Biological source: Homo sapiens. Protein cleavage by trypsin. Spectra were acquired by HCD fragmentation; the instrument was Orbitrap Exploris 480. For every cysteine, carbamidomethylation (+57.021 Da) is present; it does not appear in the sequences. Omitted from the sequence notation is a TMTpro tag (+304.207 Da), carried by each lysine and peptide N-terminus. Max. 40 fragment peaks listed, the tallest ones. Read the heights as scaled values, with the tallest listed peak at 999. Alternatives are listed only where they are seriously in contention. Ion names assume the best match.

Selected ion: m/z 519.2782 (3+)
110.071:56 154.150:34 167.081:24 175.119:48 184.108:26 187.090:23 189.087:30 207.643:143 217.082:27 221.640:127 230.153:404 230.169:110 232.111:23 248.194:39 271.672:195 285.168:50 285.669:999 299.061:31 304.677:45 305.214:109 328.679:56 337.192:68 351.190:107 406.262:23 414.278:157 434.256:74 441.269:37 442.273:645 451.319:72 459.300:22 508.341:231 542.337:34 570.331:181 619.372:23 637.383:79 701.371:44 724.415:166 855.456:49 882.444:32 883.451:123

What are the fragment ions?
imm(H) at 110.071, internal SE-28 at 189.087, internal SE at 217.082, b1(2+) at 221.640, b2(2+) at 285.669, whole tag at 305.214, b3(2+) at 351.190, a1 at 414.278, b1 at 442.273, y1 at 451.319, y2 at 508.341, a2 at 542.337, b2 at 570.331, y3-18 at 619.372, y3 at 637.383, b3 at 701.371, y4 at 724.415, y5 at 855.456

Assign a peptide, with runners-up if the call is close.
{"HQMMSEGK": "confident"}

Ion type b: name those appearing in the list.
b1, b2 and b3.

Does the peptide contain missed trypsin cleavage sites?
Missed sites: 0.